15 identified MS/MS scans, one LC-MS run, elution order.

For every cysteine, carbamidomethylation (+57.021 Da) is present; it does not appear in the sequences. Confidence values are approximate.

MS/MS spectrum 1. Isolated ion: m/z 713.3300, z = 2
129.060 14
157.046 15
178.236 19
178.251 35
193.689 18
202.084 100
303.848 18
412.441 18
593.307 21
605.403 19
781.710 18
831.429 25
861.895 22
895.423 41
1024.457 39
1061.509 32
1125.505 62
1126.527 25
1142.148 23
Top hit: SNVTESQSGEM(ox)LK (90%)
Peak annotations:
202.084 → b(2)
1125.505 → y(10)
895.423 → y(8)
1024.457 → y(9)
1061.509 → y(10)-CH4SO
831.429 → y(8)-CH4SO
593.307 → y(5)

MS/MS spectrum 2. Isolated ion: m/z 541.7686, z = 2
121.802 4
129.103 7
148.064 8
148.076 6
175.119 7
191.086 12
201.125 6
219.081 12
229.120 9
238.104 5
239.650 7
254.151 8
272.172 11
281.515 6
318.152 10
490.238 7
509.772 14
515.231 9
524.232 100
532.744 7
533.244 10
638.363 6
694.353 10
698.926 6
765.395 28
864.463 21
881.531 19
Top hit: M(ox)AVANAQFSK (90%)
Peak annotations:
765.395 → y(7)
864.463 → y(8)
509.772 → prec-CH4SO++
219.081 → b(2)
191.086 → a(2)
694.353 → y(6)
318.152 → b(3)
254.151 → b(3)-CH4SO
129.103 → y(1)-H2O

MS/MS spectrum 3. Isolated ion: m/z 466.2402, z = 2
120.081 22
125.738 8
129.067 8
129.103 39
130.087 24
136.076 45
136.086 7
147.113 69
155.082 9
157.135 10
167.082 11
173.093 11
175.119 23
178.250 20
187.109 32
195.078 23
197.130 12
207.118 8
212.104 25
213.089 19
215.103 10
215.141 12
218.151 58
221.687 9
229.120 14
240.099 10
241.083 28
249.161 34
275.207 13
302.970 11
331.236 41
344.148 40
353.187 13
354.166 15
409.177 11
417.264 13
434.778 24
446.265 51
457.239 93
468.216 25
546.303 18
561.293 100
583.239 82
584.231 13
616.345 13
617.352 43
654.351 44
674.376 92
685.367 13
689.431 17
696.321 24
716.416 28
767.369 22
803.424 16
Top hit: QELDDLAK (99%)
Peak annotations:
561.293 → y(5)
457.239 → prec-H2O++
674.376 → y(6)
583.239 → b(5)-H2O
147.113 → y(1)
218.151 → y(2)
446.265 → y(4)
331.236 → y(3)
344.148 → internal LDD
129.103 → y(1)-H2O
241.083 → b(2)-NH3
468.216 → b(4)-H2O
130.087 → y(1)-NH3
696.321 → b(6)-H2O
767.369 → b(7)-H2O
803.424 → y(7)
354.166 → b(3)-NH3
229.120 → internal LD
353.187 → b(3)-H2O
240.099 → b(2)-H2O

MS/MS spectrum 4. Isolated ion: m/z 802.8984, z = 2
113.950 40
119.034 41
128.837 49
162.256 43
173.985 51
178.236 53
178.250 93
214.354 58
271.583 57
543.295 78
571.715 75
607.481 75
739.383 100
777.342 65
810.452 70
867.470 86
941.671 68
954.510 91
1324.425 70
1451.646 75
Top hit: SYEATVSGPVAPNNAK (90%)
Peak annotations:
954.510 → y(10)
867.470 → y(9)
543.295 → y(5)
810.452 → y(8)
777.342 → b(8)-H2O

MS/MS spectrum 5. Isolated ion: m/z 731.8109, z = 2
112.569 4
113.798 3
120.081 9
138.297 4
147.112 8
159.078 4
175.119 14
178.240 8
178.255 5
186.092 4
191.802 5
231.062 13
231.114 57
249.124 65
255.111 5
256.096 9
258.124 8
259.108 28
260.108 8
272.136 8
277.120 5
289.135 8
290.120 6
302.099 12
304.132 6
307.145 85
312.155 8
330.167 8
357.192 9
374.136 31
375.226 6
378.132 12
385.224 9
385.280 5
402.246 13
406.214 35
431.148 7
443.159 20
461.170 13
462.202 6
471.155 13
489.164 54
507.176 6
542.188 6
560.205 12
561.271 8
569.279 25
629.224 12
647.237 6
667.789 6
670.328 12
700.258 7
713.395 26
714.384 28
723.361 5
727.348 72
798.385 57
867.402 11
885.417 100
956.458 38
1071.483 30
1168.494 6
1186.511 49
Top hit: EFDDASAGTYVCK (99%)
Peak annotations:
885.417 → y(8)
307.145 → y(2)
727.348 → y(6)
249.124 → a(2)
798.385 → y(7)
489.164 → b(4)-H2O
1186.511 → y(11)
956.458 → y(9)
406.214 → y(3)
374.136 → b(3)-H2O
1071.483 → y(10)
259.108 → b(2)-H2O
569.279 → y(4)
231.062 → internal DD
560.205 → b(5)-H2O
670.328 → y(5)
378.132 → internal FDD
302.099 → internal DDA
867.402 → y(8)-H2O
120.081 → F immonium
289.135 → y(2)-H2O
260.108 → internal VC
147.112 → y(1)
647.237 → b(6)-H2O
1168.494 → y(11)-H2O
290.120 → y(2)-NH3
507.176 → b(4)
277.120 → b(2)
159.078 → internal AS

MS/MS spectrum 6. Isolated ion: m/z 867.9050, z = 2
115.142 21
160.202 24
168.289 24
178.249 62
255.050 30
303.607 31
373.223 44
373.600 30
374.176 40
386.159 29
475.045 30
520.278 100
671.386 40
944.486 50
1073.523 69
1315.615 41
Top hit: ANSFNQEASDALNPTR (90%)
Peak annotations:
1073.523 → y(10)
944.486 → y(9)
373.223 → y(3)
1315.615 → y(12)
671.386 → y(6)

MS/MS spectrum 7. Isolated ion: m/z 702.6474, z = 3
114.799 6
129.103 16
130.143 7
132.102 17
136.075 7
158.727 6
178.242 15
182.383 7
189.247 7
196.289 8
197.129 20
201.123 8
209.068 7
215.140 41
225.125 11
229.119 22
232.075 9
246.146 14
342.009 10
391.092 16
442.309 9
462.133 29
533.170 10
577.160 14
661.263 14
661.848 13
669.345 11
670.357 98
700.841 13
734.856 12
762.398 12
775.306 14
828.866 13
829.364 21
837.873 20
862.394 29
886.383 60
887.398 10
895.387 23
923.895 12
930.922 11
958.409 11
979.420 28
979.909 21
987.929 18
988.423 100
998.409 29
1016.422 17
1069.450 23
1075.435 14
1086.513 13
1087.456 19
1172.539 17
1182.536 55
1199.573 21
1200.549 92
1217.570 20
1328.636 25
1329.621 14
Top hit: ELEEERDDALKACDDANI (90%)
Peak annotations:
988.423 → a(8)
1200.549 → b(10)
886.383 → b(15)-H2O++
1182.536 → b(10)-H2O
215.140 → a(2)
998.409 → b(8)-H2O
462.133 → internal ACDD
979.420 → b(17)-NH3++
1328.636 → b(11)
1069.450 → b(9)-H2O
895.387 → b(15)++
229.119 → y(2)-NH3
829.364 → b(14)-NH3++
837.873 → b(14)++
1087.456 → b(9)
987.929 → b(17)++
132.102 → y(1)
1016.422 → b(8)
391.092 → internal CDD
246.146 → y(2)
828.866 → b(14)-H2O++
923.895 → y(16)-NH3++
225.125 → b(2)-H2O
232.075 → internal AC

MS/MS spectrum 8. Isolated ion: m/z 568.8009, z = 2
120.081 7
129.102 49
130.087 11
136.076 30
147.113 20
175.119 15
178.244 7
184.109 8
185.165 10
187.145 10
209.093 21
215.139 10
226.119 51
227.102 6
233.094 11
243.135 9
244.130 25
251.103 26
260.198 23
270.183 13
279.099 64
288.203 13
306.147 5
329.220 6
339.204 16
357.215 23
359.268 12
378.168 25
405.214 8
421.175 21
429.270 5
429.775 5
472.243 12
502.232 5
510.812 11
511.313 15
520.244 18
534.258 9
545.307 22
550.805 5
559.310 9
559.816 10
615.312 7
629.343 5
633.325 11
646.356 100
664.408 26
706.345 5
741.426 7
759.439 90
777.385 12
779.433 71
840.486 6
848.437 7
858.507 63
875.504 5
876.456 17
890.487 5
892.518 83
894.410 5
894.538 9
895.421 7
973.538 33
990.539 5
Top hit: YDVLTQEIR (99%)
Peak annotations:
646.356 → y(5)
759.439 → y(6)
279.099 → b(2)
858.507 → y(7)
973.538 → y(8)
136.076 → Y immonium
251.103 → a(2)
378.168 → b(3)
545.307 → y(4)
175.119 → y(1)
288.203 → y(2)
472.243 → internal LTQE
741.426 → y(6)-H2O

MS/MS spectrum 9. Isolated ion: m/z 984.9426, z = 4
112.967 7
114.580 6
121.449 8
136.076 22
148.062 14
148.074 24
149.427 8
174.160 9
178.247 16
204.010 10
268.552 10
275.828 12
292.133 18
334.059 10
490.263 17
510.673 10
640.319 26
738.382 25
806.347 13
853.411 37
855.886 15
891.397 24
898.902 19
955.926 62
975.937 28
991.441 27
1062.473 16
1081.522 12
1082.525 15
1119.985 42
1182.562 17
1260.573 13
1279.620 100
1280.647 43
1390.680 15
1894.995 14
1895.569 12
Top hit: DPTETEKEETGAHADVAEAQEYQQPTDIDFTTQGGK (90%)
Peak annotations:
1279.620 → y(12)
955.926 → b(18)++
1119.985 → b(21)++
853.411 → y(8)
991.441 → b(19)++
640.319 → y(12)++
738.382 → y(7)
891.397 → b(17)++
136.076 → Y immonium
292.133 → internal YQ
490.263 → y(5)
1182.562 → y(11)
1082.525 → y(10) isotope
855.886 → b(16)++
1390.680 → y(13)-NH3
806.347 → b(15)++
1081.522 → y(10)

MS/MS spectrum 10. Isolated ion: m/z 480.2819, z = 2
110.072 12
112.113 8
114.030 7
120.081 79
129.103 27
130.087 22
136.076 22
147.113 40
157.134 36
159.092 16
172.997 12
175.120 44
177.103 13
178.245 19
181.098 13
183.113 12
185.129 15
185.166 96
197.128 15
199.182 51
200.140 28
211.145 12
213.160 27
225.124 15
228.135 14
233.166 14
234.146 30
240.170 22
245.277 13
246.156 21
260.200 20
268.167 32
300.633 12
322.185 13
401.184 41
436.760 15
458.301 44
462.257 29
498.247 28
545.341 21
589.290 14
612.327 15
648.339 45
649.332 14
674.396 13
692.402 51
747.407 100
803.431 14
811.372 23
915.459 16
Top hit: VIVWDISK (98%)
Peak annotations:
747.407 → y(6)
185.166 → a(2)
648.339 → y(5)
401.184 → internal VWD
147.113 → y(1)
234.146 → y(2)
462.257 → y(4)
129.103 → y(1)-H2O
213.160 → b(2)
130.087 → y(1)-NH3
159.092 → W immonium

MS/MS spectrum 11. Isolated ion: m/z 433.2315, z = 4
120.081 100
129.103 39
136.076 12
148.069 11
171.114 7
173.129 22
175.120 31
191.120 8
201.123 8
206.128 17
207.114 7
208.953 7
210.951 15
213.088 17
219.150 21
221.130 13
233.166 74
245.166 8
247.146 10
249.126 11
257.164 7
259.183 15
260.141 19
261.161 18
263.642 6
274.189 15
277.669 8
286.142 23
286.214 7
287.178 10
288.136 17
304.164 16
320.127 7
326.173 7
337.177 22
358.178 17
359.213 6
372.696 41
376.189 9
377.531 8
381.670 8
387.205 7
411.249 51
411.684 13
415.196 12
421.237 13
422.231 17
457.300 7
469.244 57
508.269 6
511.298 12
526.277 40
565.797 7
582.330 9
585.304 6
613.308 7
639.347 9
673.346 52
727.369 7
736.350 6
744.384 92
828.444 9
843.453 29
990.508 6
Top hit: GAKPDIGTFVAFDHVR (99%)
Peak annotations:
120.081 → F immonium
744.384 → y(6)
469.244 → b(5)
673.346 → y(5)
411.249 → y(3)
372.696 → y(6)++
526.277 → y(4)
175.120 → y(1)
843.453 → y(7)
286.142 → internal DIG
337.177 → y(5)++
219.150 → internal FV-CO
206.128 → y(3)++
422.231 → y(7)++
213.088 → internal PD
274.189 → y(2)
221.130 → internal TF-CO
249.126 → internal TF
247.146 → internal FV
639.347 → b(7)
582.330 → b(6)
828.444 → y(15)-NH3++
257.164 → b(3)
326.173 → internal PDI
565.797 → y(10)-H2O++
171.114 → internal IG
263.642 → y(4)++
508.269 → y(4)-H2O

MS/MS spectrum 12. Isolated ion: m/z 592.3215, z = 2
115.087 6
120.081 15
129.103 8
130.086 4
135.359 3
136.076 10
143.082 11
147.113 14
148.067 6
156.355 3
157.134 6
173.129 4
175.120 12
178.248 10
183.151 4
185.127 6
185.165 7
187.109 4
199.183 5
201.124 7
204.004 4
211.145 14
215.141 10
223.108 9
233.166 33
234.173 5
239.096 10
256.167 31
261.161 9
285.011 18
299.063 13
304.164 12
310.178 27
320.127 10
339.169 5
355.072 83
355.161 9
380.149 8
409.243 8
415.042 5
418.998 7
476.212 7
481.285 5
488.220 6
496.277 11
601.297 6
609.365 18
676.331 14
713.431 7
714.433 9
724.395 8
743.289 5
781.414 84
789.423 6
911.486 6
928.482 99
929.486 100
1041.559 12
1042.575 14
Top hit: AAIFGDLSVYK (99%)
Peak annotations:
929.486 → y(8) isotope
928.482 → y(8)
781.414 → y(7)
233.166 → internal IF-CO
256.167 → b(3)
310.178 → y(2)
609.365 → y(5)
120.081 → F immonium
147.113 → y(1)
1041.559 → y(9)
143.082 → b(2)
496.277 → y(4)
136.076 → Y immonium
320.127 → internal FGD
261.161 → internal IF
409.243 → y(3)
724.395 → y(6)
129.103 → y(1)-H2O
201.124 → internal LS
157.134 → internal AI-CO
185.127 → internal AI
115.087 → a(2)
130.086 → y(1)-NH3
187.109 → internal SV
173.129 → internal LS-CO

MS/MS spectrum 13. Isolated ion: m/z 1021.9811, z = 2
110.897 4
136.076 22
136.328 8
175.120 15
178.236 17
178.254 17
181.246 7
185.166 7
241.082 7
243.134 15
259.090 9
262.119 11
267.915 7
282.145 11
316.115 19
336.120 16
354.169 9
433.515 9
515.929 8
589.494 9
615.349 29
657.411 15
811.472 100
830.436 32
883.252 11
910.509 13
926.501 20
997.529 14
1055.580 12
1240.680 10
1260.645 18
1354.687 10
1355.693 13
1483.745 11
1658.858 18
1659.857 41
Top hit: GEELMEDELADPVPEITR (90%)
Peak annotations:
811.472 → y(7)
615.349 → y(5)
926.501 → y(8)
316.115 → b(3)
175.120 → y(1)
997.529 → y(9)
1355.693 → y(12) isotope
1483.745 → y(13)
1354.687 → y(12)

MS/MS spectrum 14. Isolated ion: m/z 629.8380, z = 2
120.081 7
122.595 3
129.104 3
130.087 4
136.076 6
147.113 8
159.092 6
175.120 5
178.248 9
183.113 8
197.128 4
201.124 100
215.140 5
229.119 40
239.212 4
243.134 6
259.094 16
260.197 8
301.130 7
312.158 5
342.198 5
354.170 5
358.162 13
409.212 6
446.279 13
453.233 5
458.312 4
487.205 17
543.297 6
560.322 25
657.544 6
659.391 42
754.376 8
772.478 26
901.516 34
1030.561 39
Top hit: DLEEIVNWIK (99%)
Peak annotations:
201.124 → a(2)
659.391 → y(5)
229.119 → b(2)
1030.561 → y(8)
901.516 → y(7)
772.478 → y(6)
560.322 → y(4)
487.205 → b(4)
259.094 → internal EE
358.162 → b(3)
446.279 → y(3)
260.197 → y(2)
147.113 → y(1)
301.130 → internal NW
159.092 → W immonium
243.134 → internal LE
543.297 → y(4)-NH3
215.140 → internal LE-CO
130.087 → y(1)-NH3
129.104 → y(1)-H2O

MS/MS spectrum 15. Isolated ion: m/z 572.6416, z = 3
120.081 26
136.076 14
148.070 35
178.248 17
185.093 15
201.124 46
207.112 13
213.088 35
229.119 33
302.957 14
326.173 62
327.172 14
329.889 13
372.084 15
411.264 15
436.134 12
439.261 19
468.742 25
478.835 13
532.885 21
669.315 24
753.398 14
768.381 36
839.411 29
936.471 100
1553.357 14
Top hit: DLLPDLLPAVYEETK (90%)
Peak annotations:
936.471 → y(8)
326.173 → internal LPD
201.124 → a(2)
768.381 → y(6)
213.088 → internal PD
229.119 → b(2)
839.411 → y(7)
468.742 → y(8)++
669.315 → y(5)
439.261 → b(4)
185.093 → internal PD-CO
411.264 → a(4)
136.076 → Y immonium

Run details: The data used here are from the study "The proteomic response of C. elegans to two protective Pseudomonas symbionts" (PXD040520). Material from Caenorhabditis elegans was analysed. The study asks how two protective Pseudomonas isolates from the natural C. elegans microbiota change the host proteome. Wild-type worms were raised on peptone-free medium plates with lawns of P. lurida MYb11, P. fluorescens MYb115 or the control E. coli OP50, and were harvested as young adults, with four biological replicates per diet. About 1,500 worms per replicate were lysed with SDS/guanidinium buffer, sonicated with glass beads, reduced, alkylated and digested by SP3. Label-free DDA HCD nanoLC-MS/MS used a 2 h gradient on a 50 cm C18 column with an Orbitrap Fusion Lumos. The digestion used trypsin. Precursors were fragmented using HCD; instrument: Orbitrap Fusion Lumos.